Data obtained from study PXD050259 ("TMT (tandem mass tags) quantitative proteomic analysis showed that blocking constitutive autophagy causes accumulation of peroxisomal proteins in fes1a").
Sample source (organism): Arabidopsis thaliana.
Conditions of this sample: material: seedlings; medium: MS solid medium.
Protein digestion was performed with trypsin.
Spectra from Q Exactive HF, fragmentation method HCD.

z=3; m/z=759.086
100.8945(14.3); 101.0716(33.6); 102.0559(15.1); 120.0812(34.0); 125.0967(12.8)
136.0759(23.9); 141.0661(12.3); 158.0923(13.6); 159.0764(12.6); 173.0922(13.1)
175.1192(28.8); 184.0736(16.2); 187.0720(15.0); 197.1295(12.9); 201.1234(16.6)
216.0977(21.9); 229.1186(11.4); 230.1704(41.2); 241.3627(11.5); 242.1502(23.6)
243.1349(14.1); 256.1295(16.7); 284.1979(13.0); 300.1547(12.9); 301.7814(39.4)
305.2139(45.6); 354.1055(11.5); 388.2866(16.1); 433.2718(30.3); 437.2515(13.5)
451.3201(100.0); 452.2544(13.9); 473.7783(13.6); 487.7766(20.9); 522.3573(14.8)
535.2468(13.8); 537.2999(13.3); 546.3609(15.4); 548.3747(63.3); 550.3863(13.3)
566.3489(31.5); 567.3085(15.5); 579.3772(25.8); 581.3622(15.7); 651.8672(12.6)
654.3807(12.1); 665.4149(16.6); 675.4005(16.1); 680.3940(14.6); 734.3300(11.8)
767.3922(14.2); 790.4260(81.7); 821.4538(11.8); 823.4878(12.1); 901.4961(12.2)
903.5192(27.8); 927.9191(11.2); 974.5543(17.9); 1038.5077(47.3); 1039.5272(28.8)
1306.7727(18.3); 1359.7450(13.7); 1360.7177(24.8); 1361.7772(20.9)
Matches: {"[+304.2071]-QLEDIASQLELGEIQLAT": "high"}
Mods: a TMTpro tag on the N-terminus
Monoisotopic mass: 2274.2279 Da
Bond coverage: 6 of 17
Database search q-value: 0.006
Observed mass: 2274.236 Da
Fragment annotation: 433.2718 = b1, 546.3609 = b2, 675.4005 = b3, 790.4260 = b4, 903.5192 = b5, 974.5543 = b6, 102.0559 = y1-H2O, 173.0922 = y2-H2O, 101.0716 = imm. Q, 305.2139 = tag ion